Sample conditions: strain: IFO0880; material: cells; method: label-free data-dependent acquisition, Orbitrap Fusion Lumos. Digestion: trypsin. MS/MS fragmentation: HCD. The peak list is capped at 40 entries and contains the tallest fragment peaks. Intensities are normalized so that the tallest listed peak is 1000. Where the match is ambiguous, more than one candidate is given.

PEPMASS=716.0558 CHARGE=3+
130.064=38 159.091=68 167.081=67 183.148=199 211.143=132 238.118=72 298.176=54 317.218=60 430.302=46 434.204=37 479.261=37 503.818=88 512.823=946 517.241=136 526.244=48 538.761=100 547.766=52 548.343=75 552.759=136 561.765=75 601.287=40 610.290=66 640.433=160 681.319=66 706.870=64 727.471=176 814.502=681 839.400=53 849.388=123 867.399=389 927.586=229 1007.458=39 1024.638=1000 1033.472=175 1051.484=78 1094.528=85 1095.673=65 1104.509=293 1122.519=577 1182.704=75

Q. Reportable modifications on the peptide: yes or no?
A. Yes, it carries deamidation on N5.

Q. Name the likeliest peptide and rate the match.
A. LVEHN[+0.9840]SWPSAPLSSPIIGLK
Match probability: 95%
Other contenders: nothing close

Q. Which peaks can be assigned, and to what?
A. 317.218 -> y3, 430.302 -> y4, 640.433 -> y6, 727.471 -> y7, 814.502 -> y8, 927.586 -> y9, 1024.638 -> y10, 512.823 -> y10^2, 1095.673 -> y11, 548.343 -> y11^2, 1182.704 -> y12, 479.261 -> b4, 681.319 -> b6, 867.399 -> b7, 434.204 -> b7^2, 1051.484 -> b9, 526.244 -> b9^2, 1122.519 -> b10, 561.765 -> b10^2, 610.290 -> b11^2, 503.818 -> y10-H2O^2, 849.388 -> b7-H2O, 1033.472 -> b9-H2O, 517.241 -> b9-H2O^2, 1104.509 -> b10-H2O, 552.759 -> b10-H2O^2, 601.287 -> b11-H2O^2, 839.400 -> a7, 1094.528 -> a10, 183.148 -> internal-PL-CO, 211.143 -> internal-PL, 298.176 -> internal-PLS, 159.091 -> imm. W

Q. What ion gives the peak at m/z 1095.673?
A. m/z 1095.673 corresponds to y11, i.e. the last 11 residues (APLSSPIIGLK), charge 1+.